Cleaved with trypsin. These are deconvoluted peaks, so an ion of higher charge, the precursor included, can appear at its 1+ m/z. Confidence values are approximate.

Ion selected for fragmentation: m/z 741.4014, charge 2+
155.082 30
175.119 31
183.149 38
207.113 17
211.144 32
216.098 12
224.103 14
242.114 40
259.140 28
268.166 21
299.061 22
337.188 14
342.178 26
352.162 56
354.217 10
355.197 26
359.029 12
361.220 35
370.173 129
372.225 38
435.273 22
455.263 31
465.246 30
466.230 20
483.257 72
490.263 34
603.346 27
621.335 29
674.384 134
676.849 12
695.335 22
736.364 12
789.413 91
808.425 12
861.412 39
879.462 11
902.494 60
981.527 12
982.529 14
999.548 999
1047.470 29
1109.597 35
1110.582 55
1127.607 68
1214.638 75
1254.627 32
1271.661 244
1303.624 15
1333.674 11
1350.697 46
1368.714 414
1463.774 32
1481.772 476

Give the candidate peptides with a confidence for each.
{"LPGSQPLDAIESVR": "99%"}

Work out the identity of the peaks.
175.119: y1; 361.220: y3; 490.263: y4; 603.346: y5; 674.384: y6; 789.413: y7; 902.494: y8; 999.548: y9; 1127.607: y10; 1214.638: y11; 1271.661: y12; 1368.714: y13; 211.144: b2; 268.166: b3; 355.197: b4; 483.257: b5; 808.425: b8; 879.462: b9; 982.529: y9-NH3; 1109.597: y10-H2O; 1110.582: y10-NH3; 1254.627: y12-NH3; 1350.697: y13-H2O; 337.188: b4-H2O; 465.246: b5-H2O; 466.230: b5-NH3; 183.149: a2; 455.263: a5; 155.082: PG internal; 216.098: SQ internal; 224.103: PGS-H2O internal; 242.114: PGS internal; 370.173: PGSQ internal

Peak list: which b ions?
b2, b3, b4, b5, b8 and b9.

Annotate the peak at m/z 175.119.
That's y1 at m/z 175.119, in other words the last residue (R), charge 1+.

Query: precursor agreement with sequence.
Expected m/z 741.4016; deviation -0.2 ppm.

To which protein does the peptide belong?
E1 ubiquitin-activating enzyme (LOC118269427, A0A2H1X2R9, Spodoptera frugiperda), residues 668 to 681; it is shared, with other genes numbering 1.